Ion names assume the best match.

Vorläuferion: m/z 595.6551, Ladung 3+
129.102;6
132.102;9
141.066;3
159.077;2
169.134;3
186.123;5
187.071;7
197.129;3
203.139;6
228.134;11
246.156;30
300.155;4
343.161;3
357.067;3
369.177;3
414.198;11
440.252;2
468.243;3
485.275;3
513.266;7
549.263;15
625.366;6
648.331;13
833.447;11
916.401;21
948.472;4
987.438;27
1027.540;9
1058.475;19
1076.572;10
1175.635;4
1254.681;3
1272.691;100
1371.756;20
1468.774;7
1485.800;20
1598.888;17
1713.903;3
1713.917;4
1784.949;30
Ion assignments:
y_2 246.156
y_5 549.263
y_6 648.331
y_8 833.447
y_9 948.472
y_10 1076.572
y_11 1175.635
y_12 1272.691
y_13 1371.756
y_14 1485.800
y_15 1598.888
y_16 1713.917
b_2 187.071
b_3 300.155
b_4 414.198
b_5 513.266
y_12-H2O 1254.681
y_14-NH3 1468.774
b_9-NH3²⁺ 468.243
a_2 159.077
a_5 485.275
precursor 1784.949
internal VP-CO 169.134
internal GK 186.123
internal VP 197.129
internal LN 228.134
internal DLN 343.161
internal PVKD 440.252
internal PVKDGK 625.366
Peptide call: ADLNVPVKDGKVTSDAR [very strong, 99%]
Molecular formula: C75H129N23O27; Calculated mass: 1783.9428 Da; Intensity explained: 77%; Bond coverage: 12 of 16; Protein's organism: Escherichia coli

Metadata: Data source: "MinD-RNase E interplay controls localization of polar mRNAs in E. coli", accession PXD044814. The material is from Escherichia coli. Sample conditions: strain: chi1488 (minicell-producing); material: minicells (cell poles); extract: anti-GFP pull-down of MS2-GFP-bound RNA, on-bead tryptic digest. The protein sample was treated with trypsin for digestion. Recorded on Q Exactive Plus. These are deconvoluted peaks, so an ion of higher charge, the precursor included, can appear at its 1+ m/z.